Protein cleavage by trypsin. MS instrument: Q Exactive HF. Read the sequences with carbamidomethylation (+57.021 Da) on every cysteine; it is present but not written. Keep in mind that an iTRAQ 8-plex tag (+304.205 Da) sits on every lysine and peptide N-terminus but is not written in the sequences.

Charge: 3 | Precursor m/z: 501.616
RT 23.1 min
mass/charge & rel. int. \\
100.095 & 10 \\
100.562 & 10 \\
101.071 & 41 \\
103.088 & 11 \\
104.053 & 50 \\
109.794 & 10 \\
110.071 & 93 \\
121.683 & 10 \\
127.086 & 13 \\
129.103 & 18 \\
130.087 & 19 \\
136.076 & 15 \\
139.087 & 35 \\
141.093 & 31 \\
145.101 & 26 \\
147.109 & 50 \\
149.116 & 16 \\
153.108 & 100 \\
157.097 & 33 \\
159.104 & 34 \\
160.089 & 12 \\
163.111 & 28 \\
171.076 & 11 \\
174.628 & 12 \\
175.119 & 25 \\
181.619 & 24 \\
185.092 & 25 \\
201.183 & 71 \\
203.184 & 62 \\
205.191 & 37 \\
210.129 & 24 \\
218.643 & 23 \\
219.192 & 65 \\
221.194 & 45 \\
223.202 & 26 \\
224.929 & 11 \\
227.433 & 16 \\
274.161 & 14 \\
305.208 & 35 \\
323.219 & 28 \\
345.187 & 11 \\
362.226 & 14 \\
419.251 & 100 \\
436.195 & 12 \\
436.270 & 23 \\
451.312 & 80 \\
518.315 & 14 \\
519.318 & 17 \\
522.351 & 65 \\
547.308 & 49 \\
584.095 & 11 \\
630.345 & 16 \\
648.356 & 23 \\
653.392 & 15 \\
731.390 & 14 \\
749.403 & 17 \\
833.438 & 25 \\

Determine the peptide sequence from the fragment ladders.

The precursor ion (m/z 501.616, charge 3+) has a neutral mass of 1501.826 Da.

y ladder, read from the C-terminal end, beginning with water plus a proton (19.018):
y1 451.312: +432.294 = K(+304.21)
y2 522.351: +71.039 = A
y3 653.392: +131.041 = M
Interval from the last y ion to the full peptide (MH+): 849.44 = unidentified residues

The b ladder begins at 1.007 (a proton) and is read from the N-terminus:
b1 419.251: +418.244 = N with the terminal +304.21
b2 547.308: +128.057 = Q
b3 648.356: +101.048 = T
b4 749.403: +101.047 = T

Given the precursor mass, the b ion at 749.403 and the y ion at 653.392 break bonds that are 101.05 apart: T

NQTTTMAK, calculated mass 1501.838 Da, is the peptide that was matched.

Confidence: very high, 99%
Identified fragments: 101.071 is imm. Q, 104.053 is imm. M, 305.208 is whole tag, 419.251 is b1+, 451.312 is y1+, 519.318 is a2+, 522.351 is y2+, 547.308 is b2+, 630.345 is b3-H2O+, 648.356 is b3+, 653.392 is y3+, 731.390 is b4-H2O+, 749.403 is b4+